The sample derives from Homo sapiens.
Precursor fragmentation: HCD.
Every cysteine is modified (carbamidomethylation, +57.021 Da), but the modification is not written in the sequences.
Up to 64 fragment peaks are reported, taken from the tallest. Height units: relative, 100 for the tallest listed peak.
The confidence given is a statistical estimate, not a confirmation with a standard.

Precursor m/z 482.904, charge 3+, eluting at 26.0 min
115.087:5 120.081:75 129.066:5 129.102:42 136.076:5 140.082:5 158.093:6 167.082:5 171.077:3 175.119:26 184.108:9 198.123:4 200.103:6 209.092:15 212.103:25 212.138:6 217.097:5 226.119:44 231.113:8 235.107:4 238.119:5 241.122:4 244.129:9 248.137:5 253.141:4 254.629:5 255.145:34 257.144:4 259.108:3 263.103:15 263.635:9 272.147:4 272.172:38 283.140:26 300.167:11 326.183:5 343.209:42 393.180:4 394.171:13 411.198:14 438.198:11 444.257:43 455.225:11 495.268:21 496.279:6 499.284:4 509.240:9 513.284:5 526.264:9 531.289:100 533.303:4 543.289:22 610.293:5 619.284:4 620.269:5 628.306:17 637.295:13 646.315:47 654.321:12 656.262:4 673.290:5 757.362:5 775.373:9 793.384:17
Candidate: DKPNAQFDSTAPR (confidence 0.98)
PTMs: none | Molecular formula: C61H95N19O22 | Calculated monoisotopic mass: 1445.6899 Da | Share of listed intensity explained: 74% | Bonds covered: 10 of 12 | From protein: Galactosylgalactosylxylosylprotein 3-beta-glucuronosyltransferase 3 (B3GAT3, O94766) | Position in protein: 265-277 | Neutral mass: 1445.690 Da
Explained peaks:
120.081 Imm-F
158.093 y1-17
175.119 y1
184.108 internal PN-28
200.103 internal AQ
212.103 internal PN
226.119 b2-18
235.107 internal FD-28
244.129 b2
254.629 b5-18^2
255.145 y2-17
257.144 y5-18^2
263.103 internal FD
263.635 b5^2
272.172 y2
283.140 internal PNA
326.183 y3-17
343.209 y3
411.198 internal PNAQ
438.198 b4-17
444.257 y4
455.225 b4
509.240 b5-17
526.264 b5
531.289 y5
628.306 y6-18
637.295 b6-17
646.315 y6
654.321 b6
673.290 internal PNAQFD
775.373 y7-18
793.384 y7